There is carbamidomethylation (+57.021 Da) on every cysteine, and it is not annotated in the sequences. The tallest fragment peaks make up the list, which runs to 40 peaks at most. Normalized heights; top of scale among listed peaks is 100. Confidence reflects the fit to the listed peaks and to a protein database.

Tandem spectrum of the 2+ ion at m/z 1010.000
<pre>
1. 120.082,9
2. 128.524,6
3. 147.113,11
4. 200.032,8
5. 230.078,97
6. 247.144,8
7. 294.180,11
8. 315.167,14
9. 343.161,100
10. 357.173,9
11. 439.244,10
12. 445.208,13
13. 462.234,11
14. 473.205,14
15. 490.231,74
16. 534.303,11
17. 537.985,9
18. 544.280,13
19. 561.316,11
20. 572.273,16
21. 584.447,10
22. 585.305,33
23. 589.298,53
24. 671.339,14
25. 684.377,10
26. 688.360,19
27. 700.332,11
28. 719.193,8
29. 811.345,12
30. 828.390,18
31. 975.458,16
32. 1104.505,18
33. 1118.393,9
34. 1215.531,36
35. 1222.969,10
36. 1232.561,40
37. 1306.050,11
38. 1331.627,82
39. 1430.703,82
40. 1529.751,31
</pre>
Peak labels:
147.113 → y1 +K
294.180 → y2 +F
585.305 → y4 +YQ
700.332 → y5 +D
828.390 → y6 +Q
975.458 → y7 +F
1104.505 → y8 +E
1232.561 → y9 +Q
1331.627 → y10 +V
1430.703 → y11 +V
1529.751 → y12 +V
230.078 → b2 +DN
343.161 → b3 +L
490.231 → b4 +F
589.298 → b5 +V
688.360 → b6 +V
1215.531 → y9-17
473.205 → b4-17
572.273 → b5-17
671.339 → b6-17
315.167 → a3
462.234 → a4
247.144 → internal-FV
120.082 → imm(F)
Hits: {"DNLFVVVQEFQDYQFK": "firm, 98%"}
PTMs: none; Calculated monoisotopic mass: 2017.9785 Da; Share of listed intensity explained: 84%; Protein's organism: Homo sapiens; Order taken from the database: D1-N2, Y13-Q14

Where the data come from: Species: Homo sapiens. Method used for fragmentation: HCD.